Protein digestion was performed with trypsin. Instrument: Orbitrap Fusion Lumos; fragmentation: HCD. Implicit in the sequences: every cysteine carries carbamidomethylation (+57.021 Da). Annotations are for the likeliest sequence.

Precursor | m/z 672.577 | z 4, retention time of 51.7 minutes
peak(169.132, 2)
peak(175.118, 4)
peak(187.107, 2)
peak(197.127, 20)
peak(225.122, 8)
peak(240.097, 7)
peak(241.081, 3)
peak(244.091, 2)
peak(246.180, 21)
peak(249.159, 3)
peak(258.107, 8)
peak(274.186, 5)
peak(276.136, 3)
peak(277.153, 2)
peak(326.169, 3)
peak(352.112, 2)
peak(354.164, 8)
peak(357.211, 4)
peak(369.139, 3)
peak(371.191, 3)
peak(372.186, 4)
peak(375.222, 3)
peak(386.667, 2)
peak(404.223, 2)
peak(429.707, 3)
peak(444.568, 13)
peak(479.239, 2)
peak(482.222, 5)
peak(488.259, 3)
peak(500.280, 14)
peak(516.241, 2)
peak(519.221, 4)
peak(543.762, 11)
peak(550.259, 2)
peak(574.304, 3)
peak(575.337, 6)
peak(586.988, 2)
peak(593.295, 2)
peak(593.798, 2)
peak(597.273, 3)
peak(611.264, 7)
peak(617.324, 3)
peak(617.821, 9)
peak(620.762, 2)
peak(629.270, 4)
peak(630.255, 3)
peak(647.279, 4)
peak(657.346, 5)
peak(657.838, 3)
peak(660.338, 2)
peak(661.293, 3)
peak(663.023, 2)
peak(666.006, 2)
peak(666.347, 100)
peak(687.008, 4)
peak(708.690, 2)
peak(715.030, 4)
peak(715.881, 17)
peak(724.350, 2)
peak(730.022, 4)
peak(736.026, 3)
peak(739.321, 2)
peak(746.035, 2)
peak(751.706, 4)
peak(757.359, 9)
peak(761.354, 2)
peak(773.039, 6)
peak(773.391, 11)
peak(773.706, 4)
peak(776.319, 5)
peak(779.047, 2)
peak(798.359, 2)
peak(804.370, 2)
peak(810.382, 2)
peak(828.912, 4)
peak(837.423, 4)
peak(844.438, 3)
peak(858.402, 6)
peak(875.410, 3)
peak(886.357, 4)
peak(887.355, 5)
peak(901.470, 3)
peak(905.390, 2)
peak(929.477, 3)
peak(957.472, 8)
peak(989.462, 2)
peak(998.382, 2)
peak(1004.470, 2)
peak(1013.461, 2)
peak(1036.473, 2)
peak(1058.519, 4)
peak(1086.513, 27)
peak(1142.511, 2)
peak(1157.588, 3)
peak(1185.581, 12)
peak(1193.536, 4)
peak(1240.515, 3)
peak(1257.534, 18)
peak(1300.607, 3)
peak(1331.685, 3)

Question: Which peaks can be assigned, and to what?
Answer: a2 197.127, b2 225.122, int(EQ-H2O) 240.097, int(QD) 244.091, y2 246.180, int(EQ) 258.107, int(M(+15.99)K) 276.136, a3 326.169, b3 354.164, y3-H2O 357.211, int(LEQ) 371.191, int(KQD) 372.186, y3 375.222, y12 3+ 444.568, b4 482.222, int(PSFR) 488.259, int(M(+15.99)KQD) 519.221, y10 2+ 574.304, y5 575.337, b5 611.264, y11 2+ 617.821, b10-NH3 2+ 620.762, b10 2+ 629.270, y12-H2O 2+ 657.346, y12-NH3 2+ 657.838, y12 2+ 666.347, y13 2+ 715.881, y19 3+ 736.026, b6 739.321, y14 2+ 773.391, y15-NH3 2+ 828.912, y15 2+ 837.423, y8 844.438, b7 886.357, b7 isotope 887.355, y16 2+ 901.470, b9 1142.511, b10-CH4SO 1193.536, b10-NH3 1240.515, b10 1257.534, y12 1331.685

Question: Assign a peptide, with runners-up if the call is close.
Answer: (-17.03)-QLEQEQM(+15.99)KQDVPSFRPGDTVEVK
Confidence: 0.99

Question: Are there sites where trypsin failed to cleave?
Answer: Cleavage did not occur after K8; the total is 1.

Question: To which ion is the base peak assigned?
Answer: The identity of the m/z 666.347 peak is y12 2+: the last 12 residues (PSFRPGDTVEVK), charge 2+.

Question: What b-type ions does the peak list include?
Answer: b2, b3, b4, b5, b6, b7, b9 and b10.

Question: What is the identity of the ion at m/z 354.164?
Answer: For m/z 354.164, the assignment is b3: the first 3 residues (QLE), charge 1+.